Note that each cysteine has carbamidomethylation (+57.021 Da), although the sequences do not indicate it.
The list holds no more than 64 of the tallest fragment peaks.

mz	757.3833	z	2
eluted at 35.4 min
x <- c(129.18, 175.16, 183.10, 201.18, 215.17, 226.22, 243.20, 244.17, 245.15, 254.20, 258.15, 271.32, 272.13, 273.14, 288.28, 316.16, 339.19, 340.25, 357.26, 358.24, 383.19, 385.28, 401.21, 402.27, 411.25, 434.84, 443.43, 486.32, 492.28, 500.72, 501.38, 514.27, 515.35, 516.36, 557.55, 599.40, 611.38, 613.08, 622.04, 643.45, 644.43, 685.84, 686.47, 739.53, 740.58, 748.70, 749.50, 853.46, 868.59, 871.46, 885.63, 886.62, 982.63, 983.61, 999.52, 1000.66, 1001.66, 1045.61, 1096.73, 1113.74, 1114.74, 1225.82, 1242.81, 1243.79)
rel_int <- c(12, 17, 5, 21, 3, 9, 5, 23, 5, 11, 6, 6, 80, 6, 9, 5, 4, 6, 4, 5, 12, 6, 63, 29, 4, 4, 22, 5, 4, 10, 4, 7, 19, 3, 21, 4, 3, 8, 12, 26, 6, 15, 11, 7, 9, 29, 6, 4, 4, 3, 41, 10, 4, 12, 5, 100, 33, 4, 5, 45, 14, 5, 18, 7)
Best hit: [Formyl]-DGAEIDKNQINIR
Posterior probability: 90%
Mods: formylation on the N-terminus | Elemental formula: C62H104N20O24 | Calculated mass: 1512.7532 Da | Precursor mass error: -0.8 ppm | Matched intensity: 85% | Bonds covered: 11 of 12 | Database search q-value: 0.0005 | Protein's organism: Homo sapiens | Order taken from the database: K7-N8
Fragment matches: 1000.66 = y8, 272.13 = b3, 401.21 = b4, 1113.74 = y9, 885.63 = y7, 1001.66 = y8 13C, 402.27 = y3, 748.70 = parent-H2O(2+), 643.45 = y5, 244.17 = a3, 443.43 = y7(2+), 557.55 = y9(2+), 201.18 = b2, 515.35 = y4, 1242.81 = y10, 175.16 = y1, 685.84 = y12(2+), 1114.74 = y9 13C, 383.19 = b4-H2O, 983.61 = y8-NH3, 622.04 = y10(2+), 254.20 = b3-H2O, 886.62 = y7 13C, 500.72 = y8(2+) or b9(2+), 288.28 = y2, 613.08 = y10-H2O(2+), 1243.79 = y10 13C, 514.27 = b5, 385.28 = y3-NH3, 271.32 = y2-NH3, 644.43 = y5 13C, 486.32 = a5, 999.52 = b9, 1225.82 = y10-NH3, 1096.73 = y9-NH3, 183.10 = b2-H2O, 868.59 = y7-NH3, 853.46 = b8-H2O, 516.36 = y4 13C, 871.46 = b8, 611.38 = b6-H2O

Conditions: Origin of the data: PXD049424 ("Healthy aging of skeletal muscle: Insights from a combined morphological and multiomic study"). This one is from Homo sapiens. Conditions of this sample: material: skeletal muscle biopsy; clinical group: healthy (no neuromuscular disorder); extract: whole tissue protein lysate, tryptic digest. Peptides were generated by digestion with trypsin. Note that the data were acquired on Orbitrap Fusion Lumos with HCD fragmentation. MS2 resolution: low (0.5 m/z tolerance).